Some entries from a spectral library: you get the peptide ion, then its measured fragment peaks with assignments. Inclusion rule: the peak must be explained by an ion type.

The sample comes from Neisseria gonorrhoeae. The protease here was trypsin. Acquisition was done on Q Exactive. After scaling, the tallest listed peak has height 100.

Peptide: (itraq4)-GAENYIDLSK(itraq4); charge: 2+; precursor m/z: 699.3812
136.076 3 Y immonium
145.109 11 tag ion
174.136 8 a(1)
202.131 12 b(1)
245.173 11 a(2)
273.169 14 b(2)
291.215 23 y(1)
374.218 9 a(3)
378.248 28 y(2)
402.211 22 b(3)
488.260 3 a(4)
491.332 34 y(3)
499.229 6 b(4)-17
516.255 38 b(4)
606.359 22 y(4)
651.323 19 a(5)
679.313 27 b(5)
719.442 15 y(5)
792.406 9 b(6)
882.508 9 y(6)
890.398 5 b(7)-17
907.429 29 b(7)
996.549 13 y(7)
1020.512 3 b(8)
1125.586 7 y(8)
1397.753 100 parent
Estimated probability: 99%

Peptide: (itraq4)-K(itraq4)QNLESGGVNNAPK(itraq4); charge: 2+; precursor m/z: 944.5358
145.110 1 tag ion
291.215 7 y(1)
388.268 43 y(2)
417.309 1 b(1)
459.306 2 y(3)
573.346 1 y(4)
659.406 10 b(3)
687.390 5 y(5)
715.388 2 b(11)^2
744.498 3 a(4)
772.494 5 b(4)
900.505 2 y(8)
901.536 7 b(5)
987.545 3 y(9)
988.565 1 b(6)
1102.611 12 b(8)
1201.697 2 b(9)
1429.772 12 b(11)
1471.779 3 y(13)
1500.807 10 b(12)
1888.060 100 parent
Estimated probability: 99%

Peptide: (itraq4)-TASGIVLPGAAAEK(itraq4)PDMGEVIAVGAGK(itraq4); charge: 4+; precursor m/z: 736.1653
145.109 10 tag ion
155.081 7 internal-PG
226.119 12 internal-PGA
246.157 3 b(1)
291.215 14 y(1)
297.156 8 internal-PGAA
348.236 34 y(2)
402.248 4 y(3)-17
404.225 5 b(3)
419.273 22 y(3)
443.237 8 b(4)-18
461.248 41 b(4)
473.285 3 internal-AEK(itraq4)
476.295 84 y(4)
497.237 3 internal-PGAAAE
530.192 6 internal-PDMGE
544.324 4 internal-AAEK(itraq4)
546.337 19 a(5)
574.331 60 b(5)
575.358 40 y(5)
629.259 4 internal-PDMGEV
645.403 4 a(6)
646.400 35 y(6)
673.400 100 b(6)
759.484 13 y(7)
786.483 61 b(7)
940.553 5 b(9)
1011.595 4 b(10)
1042.553 4 b(19)^2
1082.638 3 b(11)
1387.737 7 y(13)
1931.045 3 y(17)
2084.097 43 b(19)
2156.162 16 y(20)
2183.163 26 b(20)
Estimated probability: 99%

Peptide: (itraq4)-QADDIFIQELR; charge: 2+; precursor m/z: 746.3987
120.081 12 F immonium
145.109 27 tag ion
158.093 11 y(1)-17
175.119 37 y(1)
245.173 10 a(1)
271.178 6 y(2)-17
273.168 18 b(1)
288.203 30 y(2)
417.246 9 y(3)
459.233 17 b(3)
545.301 6 y(4)
557.232 6 b(4)-17
574.259 53 b(4)
658.392 7 y(5)
687.340 22 b(5)
805.456 19 y(6)
834.413 26 b(6)
918.541 61 y(7)
947.498 7 b(7)
1033.568 42 y(8)
1148.598 20 y(9)
1219.635 63 y(10)
1491.794 100 parent
Estimated probability: 99%

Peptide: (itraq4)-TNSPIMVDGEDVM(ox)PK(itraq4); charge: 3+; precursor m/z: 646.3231
145.109 11 tag ion
187.072 3 internal-GE
187.107 4 internal-VD-28
215.103 3 internal-VD
218.163 3 a(1)
245.077 3 internal-ED
246.158 4 b(1)
284.088 3 internal-DGE-18
291.215 34 y(1)
302.098 8 internal-DGE
346.143 2 internal-MVD
360.200 8 b(2)
370.256 2 y(2)-18
388.268 100 y(2)
417.126 6 internal-DGED
419.237 6 a(3)
429.222 31 b(3)-18
447.233 35 b(3)
471.305 20 y(3)-64
516.287 10 a(4)
526.274 13 b(4)-18
535.303 15 y(3)
544.286 15 b(4)
570.376 5 y(4)-64
629.374 18 a(5)
634.371 5 y(4)
657.369 94 b(5)
685.402 7 y(5)-64
749.398 7 y(5)
760.415 8 a(6)
788.409 43 b(6)
887.475 8 b(7)
935.464 5 y(7)
986.495 8 y(8)-64
1002.507 8 b(8)
1050.483 4 y(8)
1149.554 5 y(9)
1303.604 5 b(11)
Estimated probability: 99%

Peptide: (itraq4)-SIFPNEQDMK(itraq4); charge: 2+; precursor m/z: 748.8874
120.081 2 F immonium
145.109 13 tag ion
204.147 13 a(1)
212.103 6 internal-PN
232.142 48 b(1)
244.093 2 internal-NE
291.215 24 y(1)
317.231 15 a(2)
327.216 5 b(2)-18
341.145 8 internal-PNE
345.226 38 b(2)
422.256 67 y(2)
464.300 26 a(3)
469.208 3 internal-PNEQ
492.295 27 b(3)
537.283 15 y(3)
584.232 12 internal-PNEQD
647.327 3 y(4)-18
648.317 6 y(4)-17
665.340 11 y(4)
715.270 2 internal-PNEQDM
776.375 4 y(5)-18
794.386 11 y(5)
832.436 2 b(6)
891.405 4 y(6)-17
908.426 14 y(6)
960.489 2 b(7)
987.468 4 y(7)-18
988.458 9 y(7)-17
1005.481 100 y(7)
1075.522 5 b(8)
1134.539 2 y(8)-18
1135.529 2 y(8)-17
1152.550 31 y(8)
1496.766 31 parent
Estimated probability: 99%